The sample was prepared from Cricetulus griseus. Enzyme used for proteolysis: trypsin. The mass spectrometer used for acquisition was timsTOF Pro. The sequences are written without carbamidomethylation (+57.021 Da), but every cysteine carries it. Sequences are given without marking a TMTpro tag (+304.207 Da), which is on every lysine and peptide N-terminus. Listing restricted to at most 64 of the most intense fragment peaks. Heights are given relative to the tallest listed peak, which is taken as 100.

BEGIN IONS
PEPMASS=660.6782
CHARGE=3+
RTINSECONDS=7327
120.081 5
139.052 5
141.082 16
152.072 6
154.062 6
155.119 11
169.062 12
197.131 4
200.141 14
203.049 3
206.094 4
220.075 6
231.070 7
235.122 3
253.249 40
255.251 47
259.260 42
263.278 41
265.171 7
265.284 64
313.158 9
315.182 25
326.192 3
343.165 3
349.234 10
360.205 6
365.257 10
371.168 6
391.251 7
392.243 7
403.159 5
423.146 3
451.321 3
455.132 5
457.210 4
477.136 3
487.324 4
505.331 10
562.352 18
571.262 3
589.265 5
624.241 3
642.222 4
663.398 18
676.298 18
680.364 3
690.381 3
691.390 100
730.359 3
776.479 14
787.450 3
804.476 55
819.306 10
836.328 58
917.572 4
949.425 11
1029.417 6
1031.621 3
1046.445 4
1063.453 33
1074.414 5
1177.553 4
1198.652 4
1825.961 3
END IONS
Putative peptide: SLGELINICSNDGQR (prob. 99%)
Monoisotopic mass: 1979.0067 Da | Share of listed intensity explained: 45% | Backbone bonds with an ion: 11 of 14 | Observed mass: 1979.013 Da | Residues the ladder does not order: N11-D12, G13-R15
Identified fragments: 691.390 is b4, 836.328 is y7, 804.476 is b5, 1063.453 is y9, 663.398 is a4, 562.352 is b3, 676.298 is y6, 776.479 is a5, 949.425 is y8, 505.331 is b2, 819.306 is y7-17, 392.243 is b1, 360.205 is y3, 589.265 is y5, 1046.445 is y9-17, 917.572 is b6, 487.324 is b2-18, 457.210 is y4-18, 1031.621 is b7, 571.262 is y5-18, 477.136 is CSND internal